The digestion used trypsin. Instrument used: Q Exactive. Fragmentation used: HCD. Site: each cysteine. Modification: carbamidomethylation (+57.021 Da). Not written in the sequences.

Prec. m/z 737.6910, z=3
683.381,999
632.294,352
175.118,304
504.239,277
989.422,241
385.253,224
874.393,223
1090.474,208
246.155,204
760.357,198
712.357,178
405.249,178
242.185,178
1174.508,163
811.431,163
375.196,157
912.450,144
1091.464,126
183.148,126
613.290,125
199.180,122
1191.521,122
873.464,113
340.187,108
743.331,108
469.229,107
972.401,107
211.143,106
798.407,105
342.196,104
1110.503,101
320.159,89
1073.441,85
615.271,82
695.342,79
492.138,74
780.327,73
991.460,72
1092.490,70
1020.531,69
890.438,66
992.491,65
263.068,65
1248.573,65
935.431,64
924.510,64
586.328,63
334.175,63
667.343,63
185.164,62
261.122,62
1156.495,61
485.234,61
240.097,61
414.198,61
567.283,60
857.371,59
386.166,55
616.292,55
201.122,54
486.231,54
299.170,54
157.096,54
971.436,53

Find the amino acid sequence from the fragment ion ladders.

Precursor neutral mass is 2210.051 Da (m/z 737.6910, charge state 3+).

y series, C-terminal end first, starting from the mass of water plus a proton (19.018):
y1 175.118: +156.100 = R
y2 246.155: +71.037 = A
y3 375.196: +129.041 = E
y4 504.239: +129.043 = E
y5 632.294: +128.055 = Q
y6 760.357: +128.063 = Q
y7 874.393: +114.036 = N
y8 989.422: +115.029 = D
y9 1090.474: +101.052 = T
y10 1191.521: +101.047 = T
Going from the last y ion to the whole peptide (MH+): 1019.54 = a stretch of undetermined residues

b series, read from the N-terminus, starting from a proton (1.007):
b2 242.185: +241.178 = perhaps K + L/I (order unknown)
b3 405.249: +163.064 = Y
b 873.464: +468.215 = a stretch of undetermined residues
b 1020.531: +147.067 = F

From these steps alone: [gap 241.178]Y[gap 468.215]FTTDNQQEEAR.

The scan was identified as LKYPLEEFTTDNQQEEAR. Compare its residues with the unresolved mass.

241.178 = LK (calculated 241.179)
468.215 = PLEE (calculated 468.222)
The whole peptide comes to 2210.049 Da, against 2210.051 measured.

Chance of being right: 99%
Fragment annotation: 175.118 y1; 183.148 PL-CO internal; 211.143 PL internal; 242.185 b2; 246.155 y2; 261.122 YP internal; 340.187 PLE internal; 375.196 y3; 386.166 QQE internal; 405.249 b3; 469.229 PLEE internal; 486.231 y4-H2O; 504.239 y4; 615.271 y5-NH3; 616.292 PLEEF internal; 632.294 y5; 743.331 y6-NH3; 760.357 y6; 857.371 y7-NH3; 873.464 b7; 874.393 y7; 972.401 y8-NH3; 989.422 y8; 1020.531 b8; 1073.441 y9-NH3; 1090.474 y9; 1174.508 y10-NH3; 1191.521 y10